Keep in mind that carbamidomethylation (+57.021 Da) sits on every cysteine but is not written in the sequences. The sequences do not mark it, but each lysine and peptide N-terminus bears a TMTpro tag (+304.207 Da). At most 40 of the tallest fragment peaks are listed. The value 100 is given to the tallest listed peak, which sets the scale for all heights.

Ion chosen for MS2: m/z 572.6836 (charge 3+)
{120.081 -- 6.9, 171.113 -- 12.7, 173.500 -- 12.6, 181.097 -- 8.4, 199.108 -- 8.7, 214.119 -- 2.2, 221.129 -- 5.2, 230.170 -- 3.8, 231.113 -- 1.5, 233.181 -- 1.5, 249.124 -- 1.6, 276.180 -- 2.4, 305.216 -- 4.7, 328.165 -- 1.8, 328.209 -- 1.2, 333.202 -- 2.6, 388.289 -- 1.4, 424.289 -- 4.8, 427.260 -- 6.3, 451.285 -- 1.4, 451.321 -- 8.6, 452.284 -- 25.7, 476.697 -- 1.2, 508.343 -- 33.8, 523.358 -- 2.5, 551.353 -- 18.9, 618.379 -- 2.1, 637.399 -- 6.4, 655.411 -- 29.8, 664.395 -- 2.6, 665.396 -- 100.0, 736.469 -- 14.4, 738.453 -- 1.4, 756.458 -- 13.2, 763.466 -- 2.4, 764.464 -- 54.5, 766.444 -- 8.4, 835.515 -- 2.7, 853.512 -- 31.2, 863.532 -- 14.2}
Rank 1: FVNVVPTFGK (99%)
PTMs: only the fixed ones | Molecular formula: C70[13C]14H132N14[15N]4O19 | Monoisotopic mass: 1715.0267 Da | Precursor error: +1.3 ppm | Explained intensity: 90% | Source protein: Ubiquitin-like FUBI-ribosomal protein eS30 fusion protein (Fau, P62862) | Precursor neutral mass: 1715.029 Da | Order not shown by the fragments: none
Fragment ions: immonium F 120.081 | internal PT-CO 171.113 | internal PT-H2O 181.097 | internal PT 199.108 | internal VN 214.119 | internal TF-CO 221.129 | internal TF-H2O 231.113 | internal TF 249.124 | cleaved tag 305.216 | y3^2+ 328.209 | a1 424.289 | y5^2+ 427.260 | y1 451.321 | b1 452.284 | y2 508.343 | a2 523.358 | b2 551.353 | a3 637.399 | y3 655.411 | b3 665.396 | a4 736.469 | y4-H2O 738.453 | y4 756.458 | b4 764.464 | y5 853.512 | b5 863.532

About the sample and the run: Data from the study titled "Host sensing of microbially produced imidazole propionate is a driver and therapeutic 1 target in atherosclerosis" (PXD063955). The sample was obtained from Mus musculus. Peptides were generated by digestion with trypsin. Instrument and fragmentation method: Orbitrap Fusion, HCD.